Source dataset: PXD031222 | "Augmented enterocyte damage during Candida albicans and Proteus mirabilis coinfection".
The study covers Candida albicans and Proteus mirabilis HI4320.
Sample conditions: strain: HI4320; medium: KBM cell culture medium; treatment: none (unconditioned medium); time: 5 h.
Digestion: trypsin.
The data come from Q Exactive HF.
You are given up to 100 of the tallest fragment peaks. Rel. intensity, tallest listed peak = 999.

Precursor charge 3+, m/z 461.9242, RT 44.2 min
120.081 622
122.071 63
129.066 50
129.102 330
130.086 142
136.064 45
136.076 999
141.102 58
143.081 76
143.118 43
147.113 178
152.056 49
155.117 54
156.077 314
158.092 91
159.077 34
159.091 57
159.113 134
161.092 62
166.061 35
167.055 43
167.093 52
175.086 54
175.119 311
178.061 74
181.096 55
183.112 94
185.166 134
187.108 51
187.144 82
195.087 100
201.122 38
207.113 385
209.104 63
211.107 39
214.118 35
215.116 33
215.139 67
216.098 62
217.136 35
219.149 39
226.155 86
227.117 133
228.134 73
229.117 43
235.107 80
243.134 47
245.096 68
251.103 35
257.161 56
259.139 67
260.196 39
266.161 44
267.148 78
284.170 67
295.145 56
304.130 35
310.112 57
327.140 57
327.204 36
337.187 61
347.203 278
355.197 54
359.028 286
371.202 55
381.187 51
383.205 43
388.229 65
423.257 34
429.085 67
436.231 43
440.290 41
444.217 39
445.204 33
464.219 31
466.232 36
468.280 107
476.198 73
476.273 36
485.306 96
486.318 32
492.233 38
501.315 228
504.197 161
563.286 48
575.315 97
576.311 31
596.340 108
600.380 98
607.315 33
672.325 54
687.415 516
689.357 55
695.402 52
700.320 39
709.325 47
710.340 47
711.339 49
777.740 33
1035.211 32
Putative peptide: KPEIQVNIDATR - firm
PTMs: none | Chemical formula: C59H102N18O20 | Theoretical neutral mass: 1382.7518 Da | Intensity explained: 16% | Backbone bonds with an ion: 8 of 11 | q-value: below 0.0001 | Protein's organism: Proteus mirabilis | Order taken from the database: K1-P2, I8-D9, A10-T11
Ion assignments: 175.119: y1 | 347.203: y3 | 596.340: b5 | 468.280: b4 | 575.315: y5 | 158.092: y1-NH3 | 226.155: b2 | 259.139: y2-NH3 | 337.187: b3-H2O | 689.357: y6 | 355.197: b3 | 672.325: y6-NH3 | 695.402: b6 | 440.290: a4 | 444.217: y4-H2O | 327.204: a3 | 445.204: y4-NH3